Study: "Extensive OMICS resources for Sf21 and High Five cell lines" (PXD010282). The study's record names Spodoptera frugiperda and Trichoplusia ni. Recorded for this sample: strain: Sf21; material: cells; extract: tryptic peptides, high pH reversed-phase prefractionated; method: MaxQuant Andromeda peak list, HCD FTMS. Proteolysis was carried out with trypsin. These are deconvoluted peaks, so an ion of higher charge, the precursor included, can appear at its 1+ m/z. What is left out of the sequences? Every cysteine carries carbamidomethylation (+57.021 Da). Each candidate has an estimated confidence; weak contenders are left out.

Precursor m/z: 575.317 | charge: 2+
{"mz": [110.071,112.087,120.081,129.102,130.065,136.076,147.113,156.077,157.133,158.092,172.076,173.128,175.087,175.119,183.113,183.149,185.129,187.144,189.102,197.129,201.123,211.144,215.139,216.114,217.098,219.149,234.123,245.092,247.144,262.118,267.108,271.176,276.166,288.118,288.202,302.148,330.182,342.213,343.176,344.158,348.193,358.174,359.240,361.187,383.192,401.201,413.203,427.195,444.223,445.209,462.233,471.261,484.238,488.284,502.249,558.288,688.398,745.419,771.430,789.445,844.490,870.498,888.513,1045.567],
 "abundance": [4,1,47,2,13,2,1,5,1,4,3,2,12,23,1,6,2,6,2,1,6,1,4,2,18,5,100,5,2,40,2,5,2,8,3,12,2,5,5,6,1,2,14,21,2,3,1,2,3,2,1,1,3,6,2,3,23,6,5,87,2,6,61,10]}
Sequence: NFVTISEALR (confident)
PTMs: none | Formula: C51H84N14O16 | Monoisotopic mass: 1148.6190 Da | Bond coverage: 7 of 9 | Stretches of unproven order: N1-F2, I5-S6
Peaks accounted for: 175.119 -> y1, 288.202 -> y2, 359.240 -> y3, 488.284 -> y4, 688.398 -> y6, 789.445 -> y7, 888.513 -> y8, 262.118 -> b2, 361.187 -> b3, 462.233 -> b4, 158.092 -> y1-NH3, 271.176 -> y2-NH3, 342.213 -> y3-NH3, 771.430 -> y7-H2O, 870.498 -> y8-H2O, 245.092 -> b2-NH3, 343.176 -> b3-H2O, 344.158 -> b3-NH3, 444.223 -> b4-H2O, 445.209 -> b4-NH3, 558.288 -> b5-NH3, 234.123 -> a2, 157.133 -> int AL-CO, 173.128 -> int VT-CO, 183.113 -> int VT-H2O, 185.129 -> int AL, 187.144 -> int TI-CO, 197.129 -> int TI-H2O, 201.123 -> int VT, 215.139 -> int TI, 219.149 -> int FV-CO, 247.144 -> int FV, 288.118 -> int SEA, 330.182 -> int FVT-H2O, 348.193 -> int FVT, 401.201 -> int ISEA, 112.087 -> Imm-R-NH3, 120.081 -> Imm-F